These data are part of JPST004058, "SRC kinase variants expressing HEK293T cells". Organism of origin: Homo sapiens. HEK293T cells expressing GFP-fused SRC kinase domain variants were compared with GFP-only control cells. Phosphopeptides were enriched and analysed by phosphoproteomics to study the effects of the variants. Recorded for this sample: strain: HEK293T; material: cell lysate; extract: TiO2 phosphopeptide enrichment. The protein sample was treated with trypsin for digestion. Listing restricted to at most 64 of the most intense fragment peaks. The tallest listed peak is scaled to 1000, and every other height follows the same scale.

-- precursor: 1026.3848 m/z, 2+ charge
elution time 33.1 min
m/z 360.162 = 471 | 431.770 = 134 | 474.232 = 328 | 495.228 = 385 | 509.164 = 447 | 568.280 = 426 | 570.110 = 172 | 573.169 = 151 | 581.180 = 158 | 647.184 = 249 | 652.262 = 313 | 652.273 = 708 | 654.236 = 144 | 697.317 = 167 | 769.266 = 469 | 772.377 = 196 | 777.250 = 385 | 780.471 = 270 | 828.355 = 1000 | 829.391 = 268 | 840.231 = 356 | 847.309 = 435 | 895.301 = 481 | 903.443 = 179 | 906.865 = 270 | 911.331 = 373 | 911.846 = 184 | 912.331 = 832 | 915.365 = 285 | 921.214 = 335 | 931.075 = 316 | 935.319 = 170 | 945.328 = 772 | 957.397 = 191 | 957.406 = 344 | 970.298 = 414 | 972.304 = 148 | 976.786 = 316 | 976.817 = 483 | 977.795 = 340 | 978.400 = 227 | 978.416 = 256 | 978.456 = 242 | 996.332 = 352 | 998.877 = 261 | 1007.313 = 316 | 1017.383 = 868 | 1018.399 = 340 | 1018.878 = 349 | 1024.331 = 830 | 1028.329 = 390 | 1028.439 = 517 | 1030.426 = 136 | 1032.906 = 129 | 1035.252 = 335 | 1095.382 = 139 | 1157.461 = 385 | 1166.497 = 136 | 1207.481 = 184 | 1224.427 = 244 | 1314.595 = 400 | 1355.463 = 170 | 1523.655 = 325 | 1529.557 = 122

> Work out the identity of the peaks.
b3 (360.162) | y4 (568.280) | b5 (652.262) | y5 (697.317) | y6 (828.355) | b6 (895.301) | y13^2+ (911.331) | y7 (957.397) | precursor-H2O^2+ (1017.383) | b7 (1024.331) | y8 (1028.439) | b8 (1095.382) | y9 (1157.461) | b9 (1224.427) | b10 (1355.463) | y11 (1529.557)

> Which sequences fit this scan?
VMEYEY(+79.97)EAEMEETYR - 0.99

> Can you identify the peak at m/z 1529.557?
That peak, m/z 1529.557, is y11: the last 11 residues (EYEAEMEETYR), charge 1+.

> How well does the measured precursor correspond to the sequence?
Calculation gives m/z 1026.3861, hence an error of -1.3 ppm.

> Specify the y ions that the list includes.
y4, y5, y6, y7, y8, y9, y11 and y13.